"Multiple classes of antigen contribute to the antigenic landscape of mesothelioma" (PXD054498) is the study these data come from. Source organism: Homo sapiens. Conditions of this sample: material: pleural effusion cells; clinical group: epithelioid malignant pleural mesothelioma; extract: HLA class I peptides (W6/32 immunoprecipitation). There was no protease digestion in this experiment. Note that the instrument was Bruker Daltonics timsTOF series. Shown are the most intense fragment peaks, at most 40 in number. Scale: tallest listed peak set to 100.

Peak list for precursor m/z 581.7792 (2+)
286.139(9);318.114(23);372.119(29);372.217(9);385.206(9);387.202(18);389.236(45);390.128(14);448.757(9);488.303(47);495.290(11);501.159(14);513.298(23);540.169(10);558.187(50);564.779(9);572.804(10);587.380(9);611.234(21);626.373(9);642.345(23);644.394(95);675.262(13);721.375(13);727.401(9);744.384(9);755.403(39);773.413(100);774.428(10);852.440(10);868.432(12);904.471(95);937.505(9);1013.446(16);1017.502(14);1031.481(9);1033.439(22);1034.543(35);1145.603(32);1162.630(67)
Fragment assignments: y3 at 389.236; y4 at 488.303; y5 at 587.380; y6 at 644.394; y8 at 904.471; b3 at 390.128; b6 at 675.262; b9 at 1031.481; y3-NH3 at 372.217; y6-H2O at 626.373; b3-H2O at 372.119; b4-H2O at 501.159; b5-H2O at 558.187; b9-H2O at 1013.446; EGV internal at 286.139; MEG internal at 318.114; EGVV internal at 385.206
Interpretation: EEMEGVVKEL - 0.99
Intensity explained: 49%
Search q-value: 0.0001
Protein: Serine/threonine-protein kinase TBK1 (TBK1, Q9UHD2)
Residues: 695-704
Species: Homo sapiens
Precursor neutral mass: 1161.544 Da